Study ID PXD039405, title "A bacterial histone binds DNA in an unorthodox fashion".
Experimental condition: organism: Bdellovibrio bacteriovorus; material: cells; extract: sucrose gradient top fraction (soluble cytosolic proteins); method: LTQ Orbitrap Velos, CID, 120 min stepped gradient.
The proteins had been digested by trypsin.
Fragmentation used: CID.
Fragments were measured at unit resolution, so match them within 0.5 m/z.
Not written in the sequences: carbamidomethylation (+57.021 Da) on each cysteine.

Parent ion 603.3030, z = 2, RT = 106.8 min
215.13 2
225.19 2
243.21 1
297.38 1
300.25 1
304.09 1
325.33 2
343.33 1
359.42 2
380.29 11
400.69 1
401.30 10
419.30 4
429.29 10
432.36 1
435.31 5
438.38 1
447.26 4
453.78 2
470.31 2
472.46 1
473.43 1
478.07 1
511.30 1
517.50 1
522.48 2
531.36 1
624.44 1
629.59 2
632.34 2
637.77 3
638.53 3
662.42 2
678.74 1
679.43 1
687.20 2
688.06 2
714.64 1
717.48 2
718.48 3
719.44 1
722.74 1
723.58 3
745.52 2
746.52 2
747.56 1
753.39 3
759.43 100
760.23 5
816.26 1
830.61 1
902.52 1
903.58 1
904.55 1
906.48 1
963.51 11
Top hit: EIGFPQVMER (near certain, 99%)
Mods: none
Calculated mass: 1204.5910 Da
Taxon: Bdellovibrio bacteriovorus
Order not fixed by the main ion series: E1-I2, Q6-V7, M8-R10
Fragment annotation:
m/z 435.31: y3
m/z 662.42: y5
m/z 759.43: y6
m/z 380.29: y6++
m/z 453.78: y7++
m/z 963.51: y8
m/z 447.26: b4
m/z 429.29: b4-H2O
m/z 753.39: b7-H2O
m/z 419.30: a4